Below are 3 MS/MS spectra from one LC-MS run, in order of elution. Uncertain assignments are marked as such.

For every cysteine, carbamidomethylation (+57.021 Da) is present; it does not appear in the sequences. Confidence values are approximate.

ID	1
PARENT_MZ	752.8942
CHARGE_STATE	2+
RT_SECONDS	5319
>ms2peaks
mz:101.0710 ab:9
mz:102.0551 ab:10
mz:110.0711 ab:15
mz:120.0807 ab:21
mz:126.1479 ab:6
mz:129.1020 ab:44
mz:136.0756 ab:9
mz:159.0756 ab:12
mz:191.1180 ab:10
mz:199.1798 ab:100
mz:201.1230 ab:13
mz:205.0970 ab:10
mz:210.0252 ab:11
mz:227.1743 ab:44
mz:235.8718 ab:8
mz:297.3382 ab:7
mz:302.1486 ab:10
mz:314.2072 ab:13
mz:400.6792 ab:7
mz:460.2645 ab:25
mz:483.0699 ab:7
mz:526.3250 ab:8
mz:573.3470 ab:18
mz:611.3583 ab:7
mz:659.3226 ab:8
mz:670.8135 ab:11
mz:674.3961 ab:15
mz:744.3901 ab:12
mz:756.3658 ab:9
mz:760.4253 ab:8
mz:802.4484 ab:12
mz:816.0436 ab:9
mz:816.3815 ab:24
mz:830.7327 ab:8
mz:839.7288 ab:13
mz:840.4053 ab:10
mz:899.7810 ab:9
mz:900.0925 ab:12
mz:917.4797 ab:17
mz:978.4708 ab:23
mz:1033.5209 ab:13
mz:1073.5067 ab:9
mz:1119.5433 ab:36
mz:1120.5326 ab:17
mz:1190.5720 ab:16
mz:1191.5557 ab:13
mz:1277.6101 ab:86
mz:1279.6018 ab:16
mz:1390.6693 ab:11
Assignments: 199.1798: a2 | 1277.6101: y11 | 227.1743: b2 | 1119.5433: y9 | 460.2645: y3 | 573.3470: y4 | 917.4797: y7 | 1190.5720: y10 | 674.3961: y5 | 201.1230: int. LS | 314.2072: b3 | 159.0756: int. SA | 802.4484: y6 | 1390.6693: y12 | 205.0970: y1 | 101.0710: immonium Q
Possible peptides:
  ILSASDDQTIRVW picked at isotope +1 - 99%
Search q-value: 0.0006

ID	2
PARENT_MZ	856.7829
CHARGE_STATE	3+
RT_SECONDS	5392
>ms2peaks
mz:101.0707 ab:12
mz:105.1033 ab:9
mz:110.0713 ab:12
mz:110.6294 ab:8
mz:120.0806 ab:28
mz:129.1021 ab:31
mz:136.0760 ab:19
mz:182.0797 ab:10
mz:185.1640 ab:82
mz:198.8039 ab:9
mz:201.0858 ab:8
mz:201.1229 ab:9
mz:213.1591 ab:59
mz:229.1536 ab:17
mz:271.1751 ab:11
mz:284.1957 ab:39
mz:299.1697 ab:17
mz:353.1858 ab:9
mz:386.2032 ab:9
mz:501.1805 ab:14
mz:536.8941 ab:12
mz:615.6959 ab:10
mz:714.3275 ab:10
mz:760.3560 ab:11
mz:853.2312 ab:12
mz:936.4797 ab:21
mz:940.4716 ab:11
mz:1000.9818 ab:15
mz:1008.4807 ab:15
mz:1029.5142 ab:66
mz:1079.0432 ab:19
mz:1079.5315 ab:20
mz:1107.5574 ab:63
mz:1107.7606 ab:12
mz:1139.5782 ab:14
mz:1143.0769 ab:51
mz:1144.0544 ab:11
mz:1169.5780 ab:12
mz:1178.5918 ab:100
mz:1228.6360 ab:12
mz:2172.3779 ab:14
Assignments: 1178.5918: y23^2 | 185.1640: a2 | 1029.5142: y19^2 | 1107.5574: y21^2 | 213.1591: b2 | 1143.0769: y22^2 | 284.1957: b3 | 120.0806: immonium F | 936.4797: y17^2 | 1079.0432: y20^2 | 299.1697: int. VAAG | 1139.5782: y10 | 101.0707: immonium Q | 110.0713: immonium H | 1169.5780: y23-18^2 | 201.1229: int. IS | 201.0858: int. EA
Possible peptides:
  IVAAGVGEFEAGISKN(+0.98)GQTREHALL - 65%
  IVAAGVGEFEAGISKNGQ(+0.98)TREHALL - 5%

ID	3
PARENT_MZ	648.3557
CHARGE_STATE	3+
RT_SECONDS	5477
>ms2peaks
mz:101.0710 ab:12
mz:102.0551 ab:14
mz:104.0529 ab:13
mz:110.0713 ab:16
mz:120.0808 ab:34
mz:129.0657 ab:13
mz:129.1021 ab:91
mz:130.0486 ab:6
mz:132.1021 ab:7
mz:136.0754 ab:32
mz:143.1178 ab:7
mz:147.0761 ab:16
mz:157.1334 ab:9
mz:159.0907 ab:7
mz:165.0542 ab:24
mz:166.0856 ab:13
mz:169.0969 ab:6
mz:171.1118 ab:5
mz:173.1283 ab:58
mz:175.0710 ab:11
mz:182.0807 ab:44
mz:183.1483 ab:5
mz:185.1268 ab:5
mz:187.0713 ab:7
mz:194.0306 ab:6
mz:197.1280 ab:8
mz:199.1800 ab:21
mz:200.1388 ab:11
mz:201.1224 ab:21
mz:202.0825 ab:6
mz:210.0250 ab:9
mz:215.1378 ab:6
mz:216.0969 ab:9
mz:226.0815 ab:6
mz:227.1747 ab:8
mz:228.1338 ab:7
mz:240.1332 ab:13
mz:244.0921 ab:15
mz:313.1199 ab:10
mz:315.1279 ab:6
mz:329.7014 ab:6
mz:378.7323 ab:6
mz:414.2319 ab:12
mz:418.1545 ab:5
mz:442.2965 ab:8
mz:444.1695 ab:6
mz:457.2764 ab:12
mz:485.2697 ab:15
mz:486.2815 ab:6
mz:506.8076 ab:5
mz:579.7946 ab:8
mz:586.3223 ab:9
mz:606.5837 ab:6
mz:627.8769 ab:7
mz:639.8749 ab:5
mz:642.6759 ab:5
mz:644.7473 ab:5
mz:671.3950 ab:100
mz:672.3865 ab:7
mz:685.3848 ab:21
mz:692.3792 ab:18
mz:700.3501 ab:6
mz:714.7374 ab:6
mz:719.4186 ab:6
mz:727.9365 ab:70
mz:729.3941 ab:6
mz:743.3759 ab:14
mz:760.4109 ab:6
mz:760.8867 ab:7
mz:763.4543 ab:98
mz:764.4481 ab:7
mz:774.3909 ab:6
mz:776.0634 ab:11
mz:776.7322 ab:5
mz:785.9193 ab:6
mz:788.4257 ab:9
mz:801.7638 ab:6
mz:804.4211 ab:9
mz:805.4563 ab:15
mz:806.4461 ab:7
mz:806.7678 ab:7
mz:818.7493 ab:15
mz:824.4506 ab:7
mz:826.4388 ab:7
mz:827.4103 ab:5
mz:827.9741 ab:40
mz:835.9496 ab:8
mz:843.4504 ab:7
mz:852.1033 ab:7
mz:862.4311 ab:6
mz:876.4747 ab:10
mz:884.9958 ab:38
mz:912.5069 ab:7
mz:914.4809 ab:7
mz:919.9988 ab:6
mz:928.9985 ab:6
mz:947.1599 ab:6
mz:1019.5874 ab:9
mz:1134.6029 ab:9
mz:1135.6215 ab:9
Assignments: 671.3950: y11^2 | 763.4543: y13^2 | 727.9365: y12^2 | 827.9741: y14^2 | 884.9958: y15^2 | 147.0761: y1 | 102.0551: immonium E | 129.0657: y1-18 | 101.0710: immonium Q | 175.0710: b2 | 876.4747: y15-17^2 | 442.2965: y7^2 | 627.8769: y10^2 | 228.1338: y2-18 | 719.4186: y12-17^2 | 919.9988: y16-17^2 | 130.0486: y1-17 | 315.1279: int. NEA | 418.1545: b4 | 642.6759: precursor-17^3
Possible peptides:
  SSNEAISLEEIRIRVVQ - 99%
Mass error: -1.6 ppm; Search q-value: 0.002; Termini: one end was not made by the enzyme

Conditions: Sample origin: Homo sapiens. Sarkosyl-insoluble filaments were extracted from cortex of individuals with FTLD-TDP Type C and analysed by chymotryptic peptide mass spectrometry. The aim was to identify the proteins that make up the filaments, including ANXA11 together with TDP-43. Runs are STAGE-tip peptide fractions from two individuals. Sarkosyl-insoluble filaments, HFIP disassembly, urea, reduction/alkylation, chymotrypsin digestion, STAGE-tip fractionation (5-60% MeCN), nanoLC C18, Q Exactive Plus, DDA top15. Experimental condition: material: prefrontal cortex, sarkosyl-insoluble filament extract; clinical group: FTLD-TDP type C; extract: sarkosyl-insoluble, chymotrypsin digest; fraction: 5. Enzymatic digestion was performed using chymotrypsin. Instrument and fragmentation method: Q Exactive Plus, HCD.